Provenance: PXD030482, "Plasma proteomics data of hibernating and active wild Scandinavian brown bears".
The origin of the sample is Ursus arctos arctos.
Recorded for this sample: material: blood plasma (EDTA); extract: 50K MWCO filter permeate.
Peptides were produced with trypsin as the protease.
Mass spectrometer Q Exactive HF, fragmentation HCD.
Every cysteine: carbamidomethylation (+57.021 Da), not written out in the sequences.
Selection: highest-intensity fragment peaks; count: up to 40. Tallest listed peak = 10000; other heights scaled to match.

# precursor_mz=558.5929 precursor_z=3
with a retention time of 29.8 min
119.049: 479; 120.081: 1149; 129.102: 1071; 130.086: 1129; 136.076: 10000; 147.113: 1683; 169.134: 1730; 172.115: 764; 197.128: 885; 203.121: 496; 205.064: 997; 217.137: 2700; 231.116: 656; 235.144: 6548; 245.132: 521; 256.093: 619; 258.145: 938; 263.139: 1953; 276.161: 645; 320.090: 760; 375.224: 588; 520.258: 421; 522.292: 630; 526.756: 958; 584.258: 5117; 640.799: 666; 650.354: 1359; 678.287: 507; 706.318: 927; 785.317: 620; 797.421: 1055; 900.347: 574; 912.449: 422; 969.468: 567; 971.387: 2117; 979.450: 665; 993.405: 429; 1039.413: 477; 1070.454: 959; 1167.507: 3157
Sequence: YVMLPVADQDNCVK with a sodium ion in place of a proton (+21.982 Da) (unlocalised) [fairly high, 90%]
Precursor neutral mass: 1672.757 Da
Peaks accounted for: 147.113 is y1, 520.258 is y4, 900.347 is y7, 971.387 is y8, 1070.454 is y9, 1167.507 is y10, 584.258 is y10++, 640.799 is y11++, 706.318 is y12++, 263.139 is b2, 129.102 is y1-H2O, 130.086 is y1-NH3, 245.132 is b2-H2O, 235.144 is a2, 169.134 is int PV-CO, 197.128 is int PV, 203.121 is int VM-CO, 231.116 is int VM, 136.076 is imm(Y)